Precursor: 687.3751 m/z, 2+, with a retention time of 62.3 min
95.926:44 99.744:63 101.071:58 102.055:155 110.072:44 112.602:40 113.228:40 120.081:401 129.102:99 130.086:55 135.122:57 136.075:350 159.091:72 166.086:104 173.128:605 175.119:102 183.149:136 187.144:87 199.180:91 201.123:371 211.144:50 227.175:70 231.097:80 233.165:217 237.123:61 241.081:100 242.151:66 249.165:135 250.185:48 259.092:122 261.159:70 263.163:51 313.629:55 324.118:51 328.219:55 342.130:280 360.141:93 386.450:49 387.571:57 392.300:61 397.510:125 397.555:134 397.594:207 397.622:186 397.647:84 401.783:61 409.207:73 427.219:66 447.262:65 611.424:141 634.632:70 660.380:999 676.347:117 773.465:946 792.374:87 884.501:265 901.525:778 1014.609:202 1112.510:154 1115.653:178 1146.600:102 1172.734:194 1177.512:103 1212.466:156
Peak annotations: [(660.380, "y6"), (773.465, "y7"), (901.525, "y8"), (120.081, "F immonium"), (342.130, "b3-H2O"), (884.501, "y8-NH3"), (1014.609, "y9"), (1115.653, "y10"), (102.055, "a1"), (183.149, "int. PI-CO"), (259.092, "b2"), (166.086, "y1"), (241.081, "b2-H2O"), (360.141, "b3"), (231.097, "a2"), (242.151, "int. LQ"), (447.262, "y4"), (237.123, "y2"), (101.071, "Q immonium"), (211.144, "int. PI")]
ID: EETLQIGRPIAF, probability 99%
Theoretical neutral mass: 1372.7351 Da | Error: +0.4 ppm | Matched intensity: 50% | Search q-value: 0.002 | Termini: one end was not made by the enzyme | Order taken from the database: G7-R8, P9-I10

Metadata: Sample from Schistosoma mansoni. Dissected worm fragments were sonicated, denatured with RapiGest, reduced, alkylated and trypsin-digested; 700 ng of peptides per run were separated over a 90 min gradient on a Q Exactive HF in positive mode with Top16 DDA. Experimental condition: material: esophageal fragment of adult worm; time: adult, 45 days after mouse infection. The digesting enzyme was trypsin. The instrument was Q Exactive HF.